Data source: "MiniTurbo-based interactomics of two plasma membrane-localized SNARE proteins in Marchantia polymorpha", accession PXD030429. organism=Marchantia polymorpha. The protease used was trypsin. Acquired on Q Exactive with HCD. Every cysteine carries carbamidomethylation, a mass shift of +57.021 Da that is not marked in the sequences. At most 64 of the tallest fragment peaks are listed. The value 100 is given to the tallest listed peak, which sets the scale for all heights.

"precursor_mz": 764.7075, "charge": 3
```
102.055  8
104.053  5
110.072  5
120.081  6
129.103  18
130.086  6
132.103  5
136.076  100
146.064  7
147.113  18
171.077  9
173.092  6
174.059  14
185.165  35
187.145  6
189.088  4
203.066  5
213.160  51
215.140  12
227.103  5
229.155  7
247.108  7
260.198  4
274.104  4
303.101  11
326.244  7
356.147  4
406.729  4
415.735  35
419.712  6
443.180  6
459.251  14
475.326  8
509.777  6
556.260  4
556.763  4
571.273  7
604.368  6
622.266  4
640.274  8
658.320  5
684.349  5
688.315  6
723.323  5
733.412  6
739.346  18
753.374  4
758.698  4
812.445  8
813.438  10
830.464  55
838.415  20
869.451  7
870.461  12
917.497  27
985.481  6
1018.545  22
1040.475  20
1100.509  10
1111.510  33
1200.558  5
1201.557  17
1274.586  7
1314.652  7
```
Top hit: (ac)-MELSHVVSDAYTSPEESKLK
Probability correct: 0.99
PTMs: acetylation on the N-terminus | Precursor error: +0.7 ppm | Explained intensity: 71% | Backbone bonds with an ion: 15 of 19 | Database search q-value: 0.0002 | Observed mass: 2291.101 Da
Fragment assignments: [(136.08, "imm. Y"), (830.46, "y7"), (415.74, "y7++"), (1111.51, "b10"), (917.50, "y8"), (1018.55, "y9"), (1040.48, "b9"), (838.42, "b7"), (147.11, "y1"), (739.35, "b6"), (129.10, "y1-H2O"), (459.25, "y8++"), (174.06, "b1"), (303.10, "b2"), (813.44, "y7-NH3"), (171.08, "internal TS-H2O"), (640.27, "b5"), (102.06, "imm. E"), (475.33, "y4"), (146.06, "a1"), (1274.59, "b11"), (571.27, "internal PEESK"), (733.41, "y6"), (419.71, "b7++"), (604.37, "y5"), (688.32, "b12++"), (130.09, "y1-NH3"), (509.78, "y9++"), (443.18, "internal SPEE"), (227.10, "internal PE"), (203.07, "internal SD"), (110.07, "imm. H"), (104.05, "imm. M"), (260.20, "y2"), (758.70, "prec-H2O+++"), (406.73, "y7-H2O++"), (556.76, "b10++ 13C"), (622.27, "b5-H2O"), (556.26, "b10++"), (274.10, "internal SDA"), (189.09, "internal TS"), (356.15, "internal PEE")]